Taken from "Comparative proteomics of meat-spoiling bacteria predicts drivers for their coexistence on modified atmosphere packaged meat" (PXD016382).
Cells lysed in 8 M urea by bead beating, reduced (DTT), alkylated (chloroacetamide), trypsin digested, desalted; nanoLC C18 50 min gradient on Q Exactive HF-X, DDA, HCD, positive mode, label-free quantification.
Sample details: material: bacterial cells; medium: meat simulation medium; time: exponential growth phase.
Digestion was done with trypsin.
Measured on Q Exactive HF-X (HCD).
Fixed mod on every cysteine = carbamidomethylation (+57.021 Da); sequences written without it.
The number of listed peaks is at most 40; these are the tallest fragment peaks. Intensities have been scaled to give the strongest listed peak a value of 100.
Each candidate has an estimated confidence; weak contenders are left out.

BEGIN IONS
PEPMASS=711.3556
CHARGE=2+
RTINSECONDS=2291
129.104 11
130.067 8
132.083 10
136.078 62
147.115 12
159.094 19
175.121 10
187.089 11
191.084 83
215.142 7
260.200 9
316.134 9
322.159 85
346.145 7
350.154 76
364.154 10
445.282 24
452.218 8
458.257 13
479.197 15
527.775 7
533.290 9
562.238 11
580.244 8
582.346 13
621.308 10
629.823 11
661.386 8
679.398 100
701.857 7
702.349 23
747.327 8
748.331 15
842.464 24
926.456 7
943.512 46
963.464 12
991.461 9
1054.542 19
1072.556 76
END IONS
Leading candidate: YWETYPHGQLK (99%)
Matched intensity: 74%; Cleavages seen: 9 of 10; Precursor neutral mass: 1420.697 Da; Order not shown by the fragments: G8-Q9
Matched peaks:
y1: 147.115
y2: 260.200
y4: 445.282
y5: 582.346
y6: 679.398
y7: 842.464
y8: 943.512
y9: 1072.556
y10++: 629.823
b2: 350.154
b3: 479.197
b4: 580.244
y1-H2O: 129.104
y9-H2O: 1054.542
y9-H2O++: 527.775
y10-NH3++: 621.308
b4-H2O: 562.238
a2: 322.159
p-H2O++: 702.349
WE internal: 316.134
PHGQL internal: 533.290
Y immonium: 136.078
W immonium: 159.094